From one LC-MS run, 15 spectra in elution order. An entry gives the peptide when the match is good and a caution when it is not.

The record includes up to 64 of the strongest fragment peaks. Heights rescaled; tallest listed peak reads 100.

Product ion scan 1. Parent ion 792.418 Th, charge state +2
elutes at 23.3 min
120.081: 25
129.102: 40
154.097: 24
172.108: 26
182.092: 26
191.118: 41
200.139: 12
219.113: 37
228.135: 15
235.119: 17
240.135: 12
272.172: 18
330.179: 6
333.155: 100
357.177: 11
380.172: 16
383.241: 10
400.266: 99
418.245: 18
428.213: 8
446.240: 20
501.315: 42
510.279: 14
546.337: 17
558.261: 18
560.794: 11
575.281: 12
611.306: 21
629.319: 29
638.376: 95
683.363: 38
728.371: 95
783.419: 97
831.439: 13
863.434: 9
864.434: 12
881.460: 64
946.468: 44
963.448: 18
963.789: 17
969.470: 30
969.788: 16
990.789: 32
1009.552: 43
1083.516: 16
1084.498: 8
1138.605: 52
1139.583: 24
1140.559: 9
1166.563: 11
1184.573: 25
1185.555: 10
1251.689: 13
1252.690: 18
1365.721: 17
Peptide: AFNLEKQN(+0.98)HTPRK (98%)
Calculated mass: 1582.8216 Da
Backbone bonds with an ion: 9 of 12
Peak labels:
b3	333.16
y3	400.27
prec-H2O 2+	783.42
y5	638.38
y7	881.46
y9	1138.61
b8	946.47
y8	1009.55
y4	501.32
a2	191.12
y1-H2O	129.10
y11 2+	683.36
b2	219.11
imm F	120.08
b10	1184.57
b4	446.24
b5-NH3	558.26
a4	418.25
y10 iso1	1252.69
y11	1365.72
b9	1083.52
internal NL	228.14
y10	1251.69
b7	831.44
b5	575.28
internal NL-CO	200.14
y7-NH3	864.43
internal NLE	357.18
y9-H2O 2+	560.79
b10-H2O	1166.56
y3-NH3	383.24

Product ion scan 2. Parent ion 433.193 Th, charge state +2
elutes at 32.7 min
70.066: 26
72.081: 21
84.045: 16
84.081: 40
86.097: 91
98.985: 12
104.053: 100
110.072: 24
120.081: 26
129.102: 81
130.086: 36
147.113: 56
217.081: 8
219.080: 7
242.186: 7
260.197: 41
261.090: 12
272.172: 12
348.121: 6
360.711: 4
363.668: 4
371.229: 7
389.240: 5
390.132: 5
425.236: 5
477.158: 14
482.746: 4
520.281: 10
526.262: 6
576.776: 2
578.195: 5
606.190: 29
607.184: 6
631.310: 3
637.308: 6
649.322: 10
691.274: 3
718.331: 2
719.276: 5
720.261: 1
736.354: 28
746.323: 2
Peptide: M(+15.99)S(-18.01)EMELK (85%)
Calculated mass: 864.3721 Da
Backbone bonds with an ion: 5 of 6
Peak labels:
imm M	104.05
imm L/I	86.10
y1-H2O	129.10
y1	147.11
y2	260.20
imm K-NH3	84.08
y1-NH3	130.09
b5	606.19
imm E-H2O	84.05
internal EM	261.09
y4	520.28
y5	649.32
y3-H2O	371.23
y2-H2O	242.19
b6	719.28
a5	578.20
y3	389.24
internal EME	390.13
y5-H2O	631.31
a6	691.27

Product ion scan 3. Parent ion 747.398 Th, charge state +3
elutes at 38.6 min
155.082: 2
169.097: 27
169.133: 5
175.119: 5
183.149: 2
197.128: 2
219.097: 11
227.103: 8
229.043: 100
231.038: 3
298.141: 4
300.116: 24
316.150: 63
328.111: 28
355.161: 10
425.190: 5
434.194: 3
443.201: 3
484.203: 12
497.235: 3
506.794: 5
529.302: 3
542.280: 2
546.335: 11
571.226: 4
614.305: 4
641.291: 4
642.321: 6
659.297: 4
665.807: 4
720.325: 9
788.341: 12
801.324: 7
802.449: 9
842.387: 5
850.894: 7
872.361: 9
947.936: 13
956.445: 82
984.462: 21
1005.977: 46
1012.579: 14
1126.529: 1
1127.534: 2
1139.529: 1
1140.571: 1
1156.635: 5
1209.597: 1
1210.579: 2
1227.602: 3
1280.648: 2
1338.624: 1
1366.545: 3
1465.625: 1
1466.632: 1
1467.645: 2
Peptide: KARVEQNEQGSPLSAEQLVR as its M+1 isotope (85%)
Calculated mass: 2238.1717 Da
Backbone bonds with an ion: 5 of 19
Peak labels:
y9	1012.58
y7	802.45
y1	175.12
y9 2+	506.79
y11	1156.64
b11 2+	614.31
b11	1227.60
b11-NH3	1210.58
b9 2+	542.28
b11-H2O	1209.60
b10	1140.57

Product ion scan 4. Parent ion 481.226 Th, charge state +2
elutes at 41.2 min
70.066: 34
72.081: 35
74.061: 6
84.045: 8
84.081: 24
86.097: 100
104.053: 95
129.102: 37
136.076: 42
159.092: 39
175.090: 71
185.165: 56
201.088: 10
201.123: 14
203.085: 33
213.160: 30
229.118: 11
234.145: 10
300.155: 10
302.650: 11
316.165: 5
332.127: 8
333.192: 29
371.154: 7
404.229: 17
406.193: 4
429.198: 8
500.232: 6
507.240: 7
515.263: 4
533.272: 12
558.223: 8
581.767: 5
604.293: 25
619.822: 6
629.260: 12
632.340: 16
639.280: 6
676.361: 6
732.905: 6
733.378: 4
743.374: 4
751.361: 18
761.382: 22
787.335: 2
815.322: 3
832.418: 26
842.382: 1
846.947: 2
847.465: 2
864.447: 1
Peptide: M(+15.99)AE(-18.01)VEAWK (40%)
Peak labels:
imm M	104.05
imm W	159.09
y1-H2O	129.10
imm V	72.08
y2	333.19
imm K-NH3	84.08
y3	404.23
y5	632.34
b6	629.26
y4	533.27
internal VEA	300.16
b5	558.22
imm E-H2O	84.05
y2-NH3	316.17
y6	743.37
y4-H2O	515.26

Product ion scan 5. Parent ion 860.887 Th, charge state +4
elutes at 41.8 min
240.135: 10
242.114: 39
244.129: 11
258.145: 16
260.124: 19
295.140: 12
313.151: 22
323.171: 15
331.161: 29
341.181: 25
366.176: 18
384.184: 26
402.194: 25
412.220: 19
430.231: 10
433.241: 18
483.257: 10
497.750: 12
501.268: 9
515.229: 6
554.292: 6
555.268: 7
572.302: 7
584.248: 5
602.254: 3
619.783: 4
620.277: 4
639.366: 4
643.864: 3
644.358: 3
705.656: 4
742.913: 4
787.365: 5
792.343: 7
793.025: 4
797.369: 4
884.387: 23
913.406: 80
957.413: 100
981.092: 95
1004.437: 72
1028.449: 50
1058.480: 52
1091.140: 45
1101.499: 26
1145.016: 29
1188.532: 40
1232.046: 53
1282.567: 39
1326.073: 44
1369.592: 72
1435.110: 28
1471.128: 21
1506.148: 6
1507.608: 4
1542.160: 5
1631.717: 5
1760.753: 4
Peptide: no confident match

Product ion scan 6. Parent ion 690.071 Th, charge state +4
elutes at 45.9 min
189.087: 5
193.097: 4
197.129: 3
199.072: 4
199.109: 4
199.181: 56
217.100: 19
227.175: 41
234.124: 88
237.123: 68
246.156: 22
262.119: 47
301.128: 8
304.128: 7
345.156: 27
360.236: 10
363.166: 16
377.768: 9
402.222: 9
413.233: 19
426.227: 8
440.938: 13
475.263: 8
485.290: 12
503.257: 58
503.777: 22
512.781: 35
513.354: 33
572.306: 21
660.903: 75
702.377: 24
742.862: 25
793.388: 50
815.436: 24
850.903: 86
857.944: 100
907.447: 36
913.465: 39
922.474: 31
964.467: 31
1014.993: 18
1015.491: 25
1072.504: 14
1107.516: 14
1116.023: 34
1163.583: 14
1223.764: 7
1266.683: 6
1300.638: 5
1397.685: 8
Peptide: NFTYSDTNLDTSPHFNSPSKPSSGR as its M+1 isotope (99%)
Calculated mass: 2755.2474 Da
Backbone bonds with an ion: 15 of 24
Peak labels:
a2	234.12
y16 2+	850.90
y5	503.26
y15 2+	793.39
b2	262.12
y17 2+	907.45
y21 2+	1116.02
y18 2+	964.47
b3-H2O	345.16
y14 2+	742.86
y19 2+ iso1	1015.49
y8	815.44
y19 2+	1014.99
b3	363.17
y11	1163.58
y21-NH3 2+	1107.52
y20 2+	1072.50
y13	1397.69
y12	1300.64
internal TS	189.09

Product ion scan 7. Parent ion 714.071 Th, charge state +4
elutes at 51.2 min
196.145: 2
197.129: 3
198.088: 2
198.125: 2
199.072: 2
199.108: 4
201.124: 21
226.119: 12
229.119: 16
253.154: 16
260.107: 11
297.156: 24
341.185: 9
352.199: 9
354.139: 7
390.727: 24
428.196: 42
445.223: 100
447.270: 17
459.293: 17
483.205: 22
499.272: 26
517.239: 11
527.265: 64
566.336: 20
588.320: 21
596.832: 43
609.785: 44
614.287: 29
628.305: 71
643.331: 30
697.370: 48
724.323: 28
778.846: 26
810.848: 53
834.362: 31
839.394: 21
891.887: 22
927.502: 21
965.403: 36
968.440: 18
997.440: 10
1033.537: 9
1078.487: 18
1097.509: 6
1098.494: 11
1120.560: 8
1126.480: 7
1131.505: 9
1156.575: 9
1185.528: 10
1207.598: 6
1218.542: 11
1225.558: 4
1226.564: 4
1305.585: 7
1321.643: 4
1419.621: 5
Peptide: MQKEFGEDLVEQNSSYVQDS(+79.97)PSKK (85%)
Calculated mass: 2852.2576 Da
Backbone bonds with an ion: 10 of 23
Peak labels:
b8	965.40
y6-H3PO4	643.33
b8 2+	483.21
b9	1078.49
y8	968.44
y4	459.29
b4	517.24
y10	1218.54
b2	260.11
y9	1131.51
y9-H3PO4	1033.54
y10-H3PO4	1120.56
y11	1305.59
y11-H3PO4	1207.60
y12	1419.62
y12-H3PO4	1321.64

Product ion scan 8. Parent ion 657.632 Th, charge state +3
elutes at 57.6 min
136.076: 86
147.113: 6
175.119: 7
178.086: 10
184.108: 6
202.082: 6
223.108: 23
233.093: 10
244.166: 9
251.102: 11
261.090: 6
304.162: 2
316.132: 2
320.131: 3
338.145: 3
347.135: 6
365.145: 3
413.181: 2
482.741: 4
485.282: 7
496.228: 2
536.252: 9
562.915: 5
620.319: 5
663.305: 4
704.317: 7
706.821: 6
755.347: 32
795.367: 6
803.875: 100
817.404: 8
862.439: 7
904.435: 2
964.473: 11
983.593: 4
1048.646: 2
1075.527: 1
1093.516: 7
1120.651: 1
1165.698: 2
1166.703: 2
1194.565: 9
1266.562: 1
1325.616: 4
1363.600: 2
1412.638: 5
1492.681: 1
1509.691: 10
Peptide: YSNPPSMT(-18.01)EFLCKQCP(+15.99)K (15%); else YSNPPSM(+15.99)TE(-18.01)FLCKQCPK (15%); else YSNPPSM(+15.99)T(-18.01)EFLCKQCPK (10%)
The fragments leave the site open.
Peak labels for the leading candidate:
y14 2+	803.88
imm Y	136.08
y13 2+	755.35
a2	223.11
b2	251.10
y13	1509.69
b2-H2O	233.09
y14 3+	536.25
y10	1194.57
y9-H2O	1093.52
y14-NH3 2+	795.37
y1	147.11
y12 2+	706.82
b3-H2O	347.14
internal SN	202.08
y12	1412.64
y11	1325.62
y11 2+	663.31
b3	365.15
internal PSM	316.13

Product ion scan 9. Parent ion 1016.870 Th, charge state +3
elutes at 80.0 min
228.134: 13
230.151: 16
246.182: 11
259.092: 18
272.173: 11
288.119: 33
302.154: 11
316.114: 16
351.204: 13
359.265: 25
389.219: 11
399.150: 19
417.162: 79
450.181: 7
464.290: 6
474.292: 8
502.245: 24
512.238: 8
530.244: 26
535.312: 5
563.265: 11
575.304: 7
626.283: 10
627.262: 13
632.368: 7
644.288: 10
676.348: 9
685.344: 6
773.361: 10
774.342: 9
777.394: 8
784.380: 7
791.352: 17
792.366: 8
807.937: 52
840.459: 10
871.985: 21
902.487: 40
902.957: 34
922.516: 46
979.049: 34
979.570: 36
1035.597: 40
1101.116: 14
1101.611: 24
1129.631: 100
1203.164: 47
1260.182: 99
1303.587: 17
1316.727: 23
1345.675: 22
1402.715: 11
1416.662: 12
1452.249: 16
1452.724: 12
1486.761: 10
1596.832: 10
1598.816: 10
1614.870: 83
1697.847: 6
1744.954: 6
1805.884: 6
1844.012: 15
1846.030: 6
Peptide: TGEEINFGMLITK(+14.02)P(+15.99)ASEGATLRVEDLVK (40%)
Peak labels:
y21 2+	1129.63
y23 2+	1260.18
b4	417.16
y22 2+	1203.16
y17 2+	922.52
y19 2+	1035.60
y18 2+	979.05
b3	288.12
b5	530.24
y3	359.27
y20 2+ iso1	1101.61
y24 2+	1316.73
b25 2+	1345.68
y16 2+	871.99
b4-H2O	399.15
internal EE	259.09
b7	791.35
internal GEE	316.11
y17	1844.01
y20 2+	1101.12
b6-NH3	627.26
internal IN	228.13
y2	246.18
internal GML	302.15
b6-H2O	626.28
b6	644.29
b7-NH3	774.34
y4	474.29
b5-H2O	512.24
internal NFGM	450.18

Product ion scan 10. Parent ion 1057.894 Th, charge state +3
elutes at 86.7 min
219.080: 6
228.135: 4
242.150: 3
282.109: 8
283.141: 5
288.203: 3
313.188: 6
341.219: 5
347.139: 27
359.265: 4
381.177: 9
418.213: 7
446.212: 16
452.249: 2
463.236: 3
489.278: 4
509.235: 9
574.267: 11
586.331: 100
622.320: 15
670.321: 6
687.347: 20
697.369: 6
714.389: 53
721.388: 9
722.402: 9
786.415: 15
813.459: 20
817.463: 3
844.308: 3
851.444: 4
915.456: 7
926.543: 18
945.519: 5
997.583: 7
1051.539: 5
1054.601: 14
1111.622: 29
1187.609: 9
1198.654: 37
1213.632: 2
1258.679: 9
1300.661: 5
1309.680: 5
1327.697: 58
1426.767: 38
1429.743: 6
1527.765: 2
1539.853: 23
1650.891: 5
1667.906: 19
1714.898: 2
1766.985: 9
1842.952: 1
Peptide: QALTNCDDILIKQNQTLAELQNNMVLVK as its M+1 isotope (90%)
Calculated mass: 3169.6475 Da
Backbone bonds with an ion: 7 of 27
Peak labels:
y11	1258.68
y25 2+	1429.74
b3	313.19
prec-H2O 3+	1051.54
y8	945.52
y3	359.27
y7	817.46
b8-NH3	844.31
y15	1714.90
y16	1842.95

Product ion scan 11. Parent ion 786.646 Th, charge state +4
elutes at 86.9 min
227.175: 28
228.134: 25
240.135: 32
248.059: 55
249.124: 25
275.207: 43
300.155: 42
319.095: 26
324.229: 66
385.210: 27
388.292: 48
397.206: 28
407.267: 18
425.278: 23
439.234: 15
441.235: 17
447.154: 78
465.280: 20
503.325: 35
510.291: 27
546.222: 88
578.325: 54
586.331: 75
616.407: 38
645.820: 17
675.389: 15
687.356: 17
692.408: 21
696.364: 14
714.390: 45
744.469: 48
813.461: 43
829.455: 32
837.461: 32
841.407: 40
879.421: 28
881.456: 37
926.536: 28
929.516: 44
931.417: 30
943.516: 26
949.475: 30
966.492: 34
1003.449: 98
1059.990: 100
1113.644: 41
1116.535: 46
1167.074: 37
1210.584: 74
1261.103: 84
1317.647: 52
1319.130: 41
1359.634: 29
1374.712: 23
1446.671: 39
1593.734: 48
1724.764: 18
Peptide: ADLPLLTSTLLGSHM(+15.99)FS(-18.01)CCPEGQQLDIKK (45%); else ADLPLLTSTLLGSHMFS(-18.01)CCP(+15.99)EGQQLDIKK (20%); else ADLPLLTSTLLGS(-18.01)HM(+15.99)FSCCPEGQQLDIKK (15%)
The fragments leave the site open.
Peak labels for the leading candidate:
y19 2+	1059.99
y18 2+	1003.45
y23 2+	1261.10
y22 2+	1210.58
internal LPL	324.23
y10 2+	578.33
y24 2+	1317.65
y3	388.29
y6	744.47
y20 2+	1116.54
y2	275.21
b3	300.16
y5	616.41
y21 2+	1167.07
y4	503.33
y16 2+	931.42
b4	397.21
internal LL	227.18
b5	510.29
internal PLLT	425.28
y8 2+	465.28
y15	1724.76

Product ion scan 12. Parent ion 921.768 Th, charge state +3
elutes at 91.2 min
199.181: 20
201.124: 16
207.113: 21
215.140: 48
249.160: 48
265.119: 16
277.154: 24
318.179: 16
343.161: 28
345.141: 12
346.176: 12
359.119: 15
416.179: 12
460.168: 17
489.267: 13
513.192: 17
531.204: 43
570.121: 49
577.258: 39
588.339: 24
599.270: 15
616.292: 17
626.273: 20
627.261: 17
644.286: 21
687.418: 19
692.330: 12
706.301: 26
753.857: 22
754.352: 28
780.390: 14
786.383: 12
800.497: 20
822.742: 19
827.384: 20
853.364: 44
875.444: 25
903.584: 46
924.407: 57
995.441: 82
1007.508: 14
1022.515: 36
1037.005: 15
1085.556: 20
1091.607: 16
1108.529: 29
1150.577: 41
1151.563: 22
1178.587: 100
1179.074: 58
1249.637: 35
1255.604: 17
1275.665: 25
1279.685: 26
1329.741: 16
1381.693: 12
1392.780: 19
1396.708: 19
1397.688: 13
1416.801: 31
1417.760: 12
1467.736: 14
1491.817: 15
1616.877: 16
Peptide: KEDEKAAAEIYEEFLAAFEGSDGNK as its M+2 isotope (90%)
Calculated mass: 2760.2766 Da
Backbone bonds with an ion: 9 of 24
Peak labels:
y10	995.44
y9	924.41
y8	853.36
y6	577.26
y11	1108.53
internal AAAE	343.16
b13 2+ iso1	754.35
y7	706.30
b13 2+	753.86
b14 2+	827.38
b10	1085.56
y12	1255.60
b11-NH3 2+	616.29
y3	318.18
y7-NH3 2+	345.14
y4-NH3	416.18

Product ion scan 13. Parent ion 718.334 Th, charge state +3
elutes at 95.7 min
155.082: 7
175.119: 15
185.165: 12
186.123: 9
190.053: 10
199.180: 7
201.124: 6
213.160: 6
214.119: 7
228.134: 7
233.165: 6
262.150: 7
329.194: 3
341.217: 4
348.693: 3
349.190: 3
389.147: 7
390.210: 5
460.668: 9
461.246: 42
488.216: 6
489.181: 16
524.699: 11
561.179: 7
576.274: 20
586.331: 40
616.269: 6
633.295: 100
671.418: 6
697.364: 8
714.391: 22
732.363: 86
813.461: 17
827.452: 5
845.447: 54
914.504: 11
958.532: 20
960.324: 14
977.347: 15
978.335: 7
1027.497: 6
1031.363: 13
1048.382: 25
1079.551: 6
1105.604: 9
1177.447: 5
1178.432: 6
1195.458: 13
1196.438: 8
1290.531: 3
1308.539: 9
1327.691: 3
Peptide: QM(+15.99)EVCE(-18.01)VCGAFLIVGDAQSR (45%); else QM(+15.99)E(-18.01)VCEVCGAFLIVGDAQSR (40%)
The fragments leave the site open.
Peak labels for the leading candidate:
y6	633.30
y7	732.36
y8	845.45
y4	461.25
b10	1048.38
y9	958.53
y5	576.27
b9	977.35
y1	175.12
b9-NH3	960.32
b11	1195.46
b10-NH3	1031.36
internal IV-CO	185.17
y10	1105.60
b12	1308.54
y2	262.15
y6-NH3	616.27
internal IV	213.16
b11-NH3	1178.43
b11-H2O	1177.45
y3	390.21
b12-H2O	1290.53

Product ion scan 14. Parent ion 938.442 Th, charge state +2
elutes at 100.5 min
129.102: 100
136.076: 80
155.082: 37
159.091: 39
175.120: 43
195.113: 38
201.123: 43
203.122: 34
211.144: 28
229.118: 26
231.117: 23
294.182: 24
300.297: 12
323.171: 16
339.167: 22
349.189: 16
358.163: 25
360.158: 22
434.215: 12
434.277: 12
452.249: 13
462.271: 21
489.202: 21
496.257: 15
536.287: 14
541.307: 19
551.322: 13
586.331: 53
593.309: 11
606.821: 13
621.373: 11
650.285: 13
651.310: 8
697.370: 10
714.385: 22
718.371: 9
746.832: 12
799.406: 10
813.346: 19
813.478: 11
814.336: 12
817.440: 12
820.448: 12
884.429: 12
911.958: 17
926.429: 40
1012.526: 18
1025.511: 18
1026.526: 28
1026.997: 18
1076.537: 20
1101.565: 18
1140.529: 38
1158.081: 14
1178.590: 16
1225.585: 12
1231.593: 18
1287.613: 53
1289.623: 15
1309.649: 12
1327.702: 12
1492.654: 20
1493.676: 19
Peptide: MVEEVFDVLYSEAMGR as its M+1 isotope (99%)
Calculated mass: 1873.8590 Da
Backbone bonds with an ion: 11 of 15
Peak labels:
imm Y	136.08
y11	1287.61
y1	175.12
y8	926.43
y10	1140.53
a2	203.12
internal VEE	358.16
b2	231.12
b3	360.16
b4	489.20
y7	813.35
y9	1025.51
y6	650.29
b10	1225.59
y4	434.22

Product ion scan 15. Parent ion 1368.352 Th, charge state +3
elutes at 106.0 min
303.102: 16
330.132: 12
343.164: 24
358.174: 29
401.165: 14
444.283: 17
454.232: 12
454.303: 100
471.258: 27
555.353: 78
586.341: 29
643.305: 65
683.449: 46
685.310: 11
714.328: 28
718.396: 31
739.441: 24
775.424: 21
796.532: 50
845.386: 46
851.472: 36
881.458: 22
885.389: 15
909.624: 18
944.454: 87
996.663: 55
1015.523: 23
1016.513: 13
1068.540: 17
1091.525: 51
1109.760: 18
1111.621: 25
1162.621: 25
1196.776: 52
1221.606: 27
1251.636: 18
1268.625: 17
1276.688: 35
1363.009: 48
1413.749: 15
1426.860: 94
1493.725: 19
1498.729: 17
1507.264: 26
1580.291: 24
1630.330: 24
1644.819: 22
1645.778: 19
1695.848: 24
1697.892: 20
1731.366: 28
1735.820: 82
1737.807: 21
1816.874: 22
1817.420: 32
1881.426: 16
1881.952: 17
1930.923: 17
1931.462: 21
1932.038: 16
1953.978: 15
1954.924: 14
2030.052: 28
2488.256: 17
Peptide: KNDIGDAM(+15.99)VFCLNNAE(-18.01)AAEEIVDCITESLSILKTPLPK (10%); else KNDIGDAM(+15.99)VFCLNNAEAAE(-18.01)EIVDCITESLSILKTPLPK (10%); else KNDIGDAM(+15.99)VFCLNNAEAAEE(-18.01)IVDCITESLSILKTPLPK (10%); else KNDIGDAM(+15.99)VFCLNNAEAAEEIVD(-18.01)CITESLSILKTPLPK (10%)
The fragments leave the site open.
Peak labels for the leading candidate:
y4	454.30
y13	1426.86
y5	555.35
b6	643.31
y9	996.66
y11	1196.78
y7	796.53
y6	683.45
y24 2+	1276.69
b3	358.17
b7	714.33
b4	471.26
internal NDI	343.16
y34 2+	1816.87
b31-NH3 2+	1645.78
y8	909.62
y36 2+	1930.92
internal AEE	330.13
b4-NH3	454.23

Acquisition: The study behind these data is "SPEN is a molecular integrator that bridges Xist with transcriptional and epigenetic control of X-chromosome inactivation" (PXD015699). Taxonomy: Mus musculus. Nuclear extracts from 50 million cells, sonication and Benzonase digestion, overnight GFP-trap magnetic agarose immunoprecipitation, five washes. The sample: material: nuclear extract; extract: GFP-trap immunoprecipitate. The proteins had been digested by trypsin. The peptide ions were fragmented by HCD; the mass spectrometer was Q Exactive HF-X.